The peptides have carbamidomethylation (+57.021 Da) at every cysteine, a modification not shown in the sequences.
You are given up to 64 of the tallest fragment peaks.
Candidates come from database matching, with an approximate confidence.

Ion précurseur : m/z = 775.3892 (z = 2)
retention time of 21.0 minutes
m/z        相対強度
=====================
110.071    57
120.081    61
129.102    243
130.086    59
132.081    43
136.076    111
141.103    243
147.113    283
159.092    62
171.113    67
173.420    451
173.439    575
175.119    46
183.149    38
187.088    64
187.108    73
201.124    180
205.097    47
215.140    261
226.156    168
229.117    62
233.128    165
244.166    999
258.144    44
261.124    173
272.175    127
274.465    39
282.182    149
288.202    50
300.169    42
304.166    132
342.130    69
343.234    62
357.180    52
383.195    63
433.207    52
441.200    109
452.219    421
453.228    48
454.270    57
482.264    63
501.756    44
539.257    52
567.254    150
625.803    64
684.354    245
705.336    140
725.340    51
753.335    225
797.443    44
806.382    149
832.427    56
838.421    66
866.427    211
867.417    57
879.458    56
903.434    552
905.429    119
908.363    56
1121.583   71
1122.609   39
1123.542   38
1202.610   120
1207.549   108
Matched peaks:
  244.166 y2
  147.113 y1
  684.354 y6
  129.102 y1-H2O
  753.335 b6
  866.427 b7
  226.156 y2-H2O
  272.175 a2
  441.200 internal PEDV
  1207.549 b10
  342.130 internal PED
  838.421 a7
  625.803 y11 2+
  343.234 y3
  159.092 immonium W
  130.086 y1-NH3
  110.071 immonium H
  725.340 a6
  797.443 y7
  300.169 b2
Candidate peptides:
#1 LWSNDHLPEDVPK [99%]
Elemental formula: C70H104N18O22; Share of listed intensity explained: 37%; Backbone bonds with an ion: 6 of 12; Measured neutral mass: 1548.764 Da; Residues the ladder does not order: L1-W2, S3-H6, P8-D10

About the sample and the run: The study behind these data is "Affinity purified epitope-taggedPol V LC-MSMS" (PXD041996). Species: Arabidopsis thaliana. The sample: strain: T87 cell line; material: cultured cells; genotype: stably expressing 3xFLAG-10xHis-NRPE1 and GFP; extract: anti-FLAG affinity purified Pol V complex; medium: JPL3 medium. The protease used was trypsin. Tandem mass spectra were obtained on Q Exactive by means of HCD fragmentation.